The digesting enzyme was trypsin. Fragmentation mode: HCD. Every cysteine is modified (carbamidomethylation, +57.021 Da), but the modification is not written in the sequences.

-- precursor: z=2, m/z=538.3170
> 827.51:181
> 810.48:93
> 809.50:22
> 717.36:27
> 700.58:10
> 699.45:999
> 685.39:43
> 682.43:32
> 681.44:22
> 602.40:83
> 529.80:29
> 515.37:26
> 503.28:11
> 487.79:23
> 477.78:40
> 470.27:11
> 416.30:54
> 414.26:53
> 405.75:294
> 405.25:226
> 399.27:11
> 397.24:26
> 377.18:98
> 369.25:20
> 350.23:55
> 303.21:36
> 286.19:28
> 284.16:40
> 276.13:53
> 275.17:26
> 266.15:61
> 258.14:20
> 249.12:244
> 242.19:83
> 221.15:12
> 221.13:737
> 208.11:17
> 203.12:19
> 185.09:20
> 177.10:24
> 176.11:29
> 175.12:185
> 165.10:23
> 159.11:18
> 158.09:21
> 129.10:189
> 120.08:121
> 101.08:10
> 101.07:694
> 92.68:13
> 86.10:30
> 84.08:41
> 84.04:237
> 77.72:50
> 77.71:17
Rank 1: TFQPSVLKR
ID confidence: confident, 99%
Modifications: none; Chemical formula: C49H82N14O13; Calculated monoisotopic mass: 1074.6186 Da; Error: +0.8 ppm; Explained intensity: 89%; Bond coverage: 8 of 8; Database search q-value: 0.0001; Precursor neutral mass: 1074.619 Da; Residues the ladder does not order: none
Fragment assignments: 699.45 y6, 221.13 a2, 101.07 imm. Q, 405.75 y7-17^2+, 249.12 b2, 84.04 imm. Q-17, 405.25 y7-18^2+, 175.12 y1, 827.51 y7, 120.08 imm. F, 377.18 b3, 810.48 y7-17, 602.40 y5, 242.19 int(LK), 266.15 int(PSV-18), 350.23 y6^2+, 416.30 y3, 276.13 int(FQ), 414.26 y7^2+, 84.08 imm. K-17, 284.16 int(PSV), 303.21 y2, 682.43 y6-17, 86.10 imm. L/I, 529.80 p-17^2+, 286.19 y2-17, 515.37 y4, 397.24 int(PSVL), 487.79 y8^2+, 681.44 y6-18, 809.50 y7-18, 158.09 y1-17, 185.09 int(PS), 399.27 y3-17